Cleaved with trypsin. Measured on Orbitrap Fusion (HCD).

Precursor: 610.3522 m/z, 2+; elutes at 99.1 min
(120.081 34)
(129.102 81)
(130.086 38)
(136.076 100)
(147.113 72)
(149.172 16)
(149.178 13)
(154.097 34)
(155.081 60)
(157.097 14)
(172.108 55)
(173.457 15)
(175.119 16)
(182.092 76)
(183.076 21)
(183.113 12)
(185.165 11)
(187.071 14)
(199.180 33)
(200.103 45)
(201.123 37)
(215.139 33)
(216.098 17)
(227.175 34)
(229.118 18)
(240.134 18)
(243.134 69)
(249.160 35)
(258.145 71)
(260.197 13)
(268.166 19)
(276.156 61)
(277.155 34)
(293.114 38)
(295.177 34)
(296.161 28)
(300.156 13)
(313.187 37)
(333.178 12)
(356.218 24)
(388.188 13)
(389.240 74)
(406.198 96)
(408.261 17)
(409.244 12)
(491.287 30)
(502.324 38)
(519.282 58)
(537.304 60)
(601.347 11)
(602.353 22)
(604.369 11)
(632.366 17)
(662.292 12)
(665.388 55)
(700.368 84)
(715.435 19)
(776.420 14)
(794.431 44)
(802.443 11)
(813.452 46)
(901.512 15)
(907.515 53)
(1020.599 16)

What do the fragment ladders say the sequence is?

The 2+ precursor at m/z 610.3522 corresponds to a neutral mass of 1218.690 Da.

From a start of water plus a proton (19.018), the y ions read from the C-terminal end:
y1 147.113: +128.095 = K
y2 276.156: +129.043 = E
y3 389.240: +113.084 = L/I
y4 502.324: +113.084 = L/I
y5 665.388: +163.064 = Y
y6 794.431: +129.043 = E
y7 907.515: +113.084 = L/I
y8 1020.599: +113.084 = L/I
MH+ exceeds the last y ion by 199.10, corresponding to possibly A + Q (order not shown)

The b series is read from the N-terminus and starts from a proton (1.007):
b2 200.103: +199.096 = possibly A + Q (order not shown)
b3 313.187: +113.084 = L/I

Together the steps give <199.096>LLEYLLEK, with each open stretch written as its mass. Mass does not tell L from I, so L stands for either.

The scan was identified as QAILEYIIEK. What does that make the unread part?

199.096: QA, 199.096 by calculation
Peptide mass: 1218.686 Da (calculated).

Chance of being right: 0.99
Annotation: imm(Y) 136.076, int. LEY 406.198, b6-H2O 700.368, y1-H2O 129.102, b2-H2O 182.092, y3 389.240, y1 147.113, y2-H2O 258.145, int. LE 243.134, y2 276.156, b5-H2O 537.304, int. ILEY 519.282, y5 665.388, a2 172.108, y7 907.515, b7-H2O 813.452, b2 200.103, y6 794.431, y1-NH3 130.086, y4 502.324, int. EY 293.114, b3 313.187, int. YI-CO 249.160, int. IL 227.175, b3-H2O 295.177, int. YI 277.155, int. LE-CO 215.139, int. IL-CO 199.180, b3-NH3 296.161, int. ILE 356.218, b2-NH3 183.076, b4-H2O 408.261, y8 1020.599, y6-H2O 776.420, int. LEY-H2O 388.188, b4-NH3 409.244, parent-H2O²⁺ 601.347